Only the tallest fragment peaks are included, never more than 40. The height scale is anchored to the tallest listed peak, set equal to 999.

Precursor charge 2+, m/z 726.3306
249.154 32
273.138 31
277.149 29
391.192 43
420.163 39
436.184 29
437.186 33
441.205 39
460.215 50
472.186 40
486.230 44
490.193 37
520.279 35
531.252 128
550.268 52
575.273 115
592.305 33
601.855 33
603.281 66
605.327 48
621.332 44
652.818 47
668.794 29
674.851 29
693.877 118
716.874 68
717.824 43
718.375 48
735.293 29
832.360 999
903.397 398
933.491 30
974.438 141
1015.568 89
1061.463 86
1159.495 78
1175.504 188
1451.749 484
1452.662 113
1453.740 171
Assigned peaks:
* 249.15 = a2
* 277.15 = b2
* 391.19 = b3
* 460.22 = b4-H2O
* 531.25 = b5-H2O
* 575.27 = y5
* 603.28 = b6-NH3
* 717.82 = prec-NH3++
* 735.29 = y6
* 832.36 = y7
* 903.40 = y8
* 974.44 = b9
* 1061.46 = y10
* 1175.50 = y11
Call: LYNSAAPC[Carbamidomethyl]PTSDR (confidence 99%)
Modified residues: carbamidomethylation on C8
Chemical formula: C60H94N18O22S
Calculated monoisotopic mass: 1450.6511 Da
Share of listed intensity explained: 56%
Bonds covered: 7 of 12
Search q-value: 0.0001
Residues whose order the peaks leave open: L1-Y2, S4-A5, T10-R13

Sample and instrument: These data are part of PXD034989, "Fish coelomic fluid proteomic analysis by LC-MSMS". Digestion protease: trypsin. Acquisition was done on timsTOF Pro.